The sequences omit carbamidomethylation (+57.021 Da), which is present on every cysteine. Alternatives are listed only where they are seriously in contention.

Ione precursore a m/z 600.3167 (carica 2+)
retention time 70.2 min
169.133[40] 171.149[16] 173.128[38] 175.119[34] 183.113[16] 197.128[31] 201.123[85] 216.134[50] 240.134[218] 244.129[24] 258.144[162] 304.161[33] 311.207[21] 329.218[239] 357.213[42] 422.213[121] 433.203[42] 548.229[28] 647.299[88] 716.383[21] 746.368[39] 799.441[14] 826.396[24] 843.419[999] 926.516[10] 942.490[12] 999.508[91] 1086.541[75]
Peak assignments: 175.12: y1 | 304.16: y2 | 433.20: y3 | 548.23: y4 | 647.30: y5 | 746.37: y6 | 843.42: y7 | 422.21: y7^2 | 942.49: y8 | 999.51: y9 | 1086.54: y10 | 201.12: b2 | 258.14: b3 | 357.21: b4 | 826.40: y7-17 | 183.11: b2-18 | 240.13: b3-18 | 173.13: a2 | 329.22: a4 | 169.13: int VP-28 | 197.13: int VP | 244.13: int SGV
Leading candidate: ISGVPVVDEER
Conf.: 99%
Modified residues: none | Elemental formula: C51H86N14O19 | Monoisotopic mass: 1198.6194 Da | Mass error: -0.4 ppm | Matched intensity: 95% | Bonds covered: 10 of 10 | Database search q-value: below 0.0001 | Protein's organism: Aquifex aeolicus | Precursor neutral mass: 1198.619 Da | Residues whose order the peaks leave open: none

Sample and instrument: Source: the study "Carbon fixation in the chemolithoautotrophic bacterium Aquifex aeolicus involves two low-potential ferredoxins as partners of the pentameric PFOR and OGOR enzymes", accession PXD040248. The origin of the sample is Aquifex aeolicus. Sample conditions: strain: VF5; material: cells; medium: SME mineral medium with thiosulfate under H2/CO2; time: late exponential phase; extract: total protein extract (5% SDS), S-Trap digestion. Protease used: trypsin. Spectra were acquired by HCD fragmentation; the instrument was Q Exactive.